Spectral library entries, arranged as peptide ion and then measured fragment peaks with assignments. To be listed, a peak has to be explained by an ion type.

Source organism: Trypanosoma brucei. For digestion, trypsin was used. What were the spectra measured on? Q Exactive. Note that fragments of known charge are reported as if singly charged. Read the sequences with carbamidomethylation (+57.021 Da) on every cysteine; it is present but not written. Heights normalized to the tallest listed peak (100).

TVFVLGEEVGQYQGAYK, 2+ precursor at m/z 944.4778
m_z:348.191; intensity:100; label:b3
m_z:201.124; intensity:63; label:b2
m_z:914.434; intensity:57; label:y8
m_z:1328.612; intensity:52; label:y12
m_z:173.129; intensity:51; label:a2
m_z:219.149; intensity:41; label:VF-CO internal
m_z:120.081; intensity:32; label:imm(F)
m_z:729.349; intensity:29; label:y6
m_z:447.261; intensity:28; label:b4
m_z:136.076; intensity:25; label:imm(Y)
m_z:1013.499; intensity:23; label:y9
m_z:438.234; intensity:20; label:y4
m_z:1441.683; intensity:17; label:y13
m_z:247.144; intensity:14; label:VF internal
m_z:129.102; intensity:14; label:y1-H2O
m_z:285.156; intensity:12; label:VGQ internal
m_z:310.177; intensity:12; label:y2
m_z:599.344; intensity:10; label:b6-H2O
m_z:147.113; intensity:8; label:y1
m_z:549.268; intensity:6; label:y5-NH3
m_z:419.263; intensity:6; label:a4
Confidence in the match: very strong, 99%

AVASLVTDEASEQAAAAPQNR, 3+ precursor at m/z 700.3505
m_z:514.274; intensity:100; label:y4
m_z:656.348; intensity:67; label:y6
m_z:727.386; intensity:60; label:y7
m_z:585.311; intensity:51; label:y5
m_z:798.422; intensity:40; label:y8
m_z:171.113; intensity:22; label:b2
m_z:143.118; intensity:20; label:a2
m_z:424.259; intensity:16; label:b5-H2O
m_z:926.480; intensity:14; label:y9
m_z:442.267; intensity:12; label:b5
m_z:541.335; intensity:12; label:b6
m_z:497.248; intensity:11; label:y4-NH3
m_z:242.151; intensity:10; label:b3
m_z:101.071; intensity:9; label:imm(Q)
m_z:217.082; intensity:9; label:TD internal
m_z:102.055; intensity:8; label:imm(E)
m_z:175.119; intensity:8; label:y1
m_z:214.118; intensity:7; label:AAA internal
m_z:311.172; intensity:7; label:b4-H2O
m_z:143.082; intensity:7; label:AA internal
m_z:254.150; intensity:7; label:ASL-H2O internal
m_z:201.123; intensity:7; label:SL internal
m_z:329.183; intensity:6; label:b4
m_z:345.140; intensity:5; label:SEQ internal
m_z:414.270; intensity:5; label:a5
m_z:417.162; intensity:5; label:TDEA internal
m_z:173.129; intensity:4; label:SL-CO internal
m_z:169.097; intensity:4; label:AP internal
m_z:371.229; intensity:4; label:VASL internal
m_z:523.323; intensity:4; label:b6-H2O
m_z:115.087; intensity:4; label:AA-CO internal
m_z:886.454; intensity:4; label:b9
m_z:272.160; intensity:4; label:ASL internal
m_z:245.078; intensity:3; label:DE internal
m_z:226.119; intensity:3; label:PQ internal
m_z:200.103; intensity:3; label:QA internal
m_z:316.114; intensity:3; label:DEA internal
m_z:159.077; intensity:3; label:AS internal
m_z:199.071; intensity:2; label:TD-H2O internal
m_z:417.219; intensity:2; label:y3
m_z:1055.514; intensity:2; label:y10
m_z:240.135; intensity:2; label:AAP internal
m_z:1155.550; intensity:2; label:b12-H2O
m_z:293.159; intensity:2; label:y5++
m_z:568.287; intensity:1; label:y5-NH3
m_z:158.092; intensity:1; label:y1-NH3
Confidence in the match: very strong, 99%

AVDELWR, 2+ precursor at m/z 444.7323
m_z:603.326; intensity:100; label:y4
m_z:474.283; intensity:45; label:y3
m_z:175.119; intensity:20; label:y1
m_z:361.199; intensity:20; label:y2
m_z:585.314; intensity:17; label:y4-H2O
m_z:344.172; intensity:9; label:y2-NH3
m_z:143.118; intensity:9; label:a2
m_z:159.092; intensity:8; label:imm(W)
m_z:258.145; intensity:8; label:a3
m_z:215.139; intensity:6; label:EL-CO internal
m_z:243.134; intensity:5; label:EL internal
m_z:286.140; intensity:3; label:b3
m_z:102.056; intensity:3; label:imm(E)
m_z:171.113; intensity:3; label:b2
m_z:158.093; intensity:3; label:y1-NH3
m_z:268.129; intensity:2; label:b3-H2O
m_z:387.190; intensity:2; label:a4
m_z:415.184; intensity:1; label:b4
m_z:457.257; intensity:1; label:y3-NH3
Confidence in the match: very strong, 98%

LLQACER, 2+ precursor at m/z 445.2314
m_z:663.289; intensity:100; label:y5
m_z:199.181; intensity:53; label:a2
m_z:535.230; intensity:44; label:y4
m_z:645.278; intensity:29; label:y5-H2O
m_z:776.373; intensity:23; label:y6
m_z:646.264; intensity:21; label:y5-NH3
m_z:175.119; intensity:19; label:y1
m_z:101.072; intensity:15; label:imm(Q)
m_z:227.176; intensity:13; label:b2
m_z:464.193; intensity:11; label:y3
m_z:102.056; intensity:9; label:imm(E)
m_z:242.150; intensity:5; label:LQ internal
m_z:304.161; intensity:4; label:y2
m_z:133.043; intensity:3; label:imm(C(cam))
m_z:447.167; intensity:2; label:y3-NH3
m_z:355.235; intensity:2; label:b3
m_z:158.093; intensity:2; label:y1-NH3
m_z:200.104; intensity:1; label:QA internal
Confidence in the match: very strong, 99%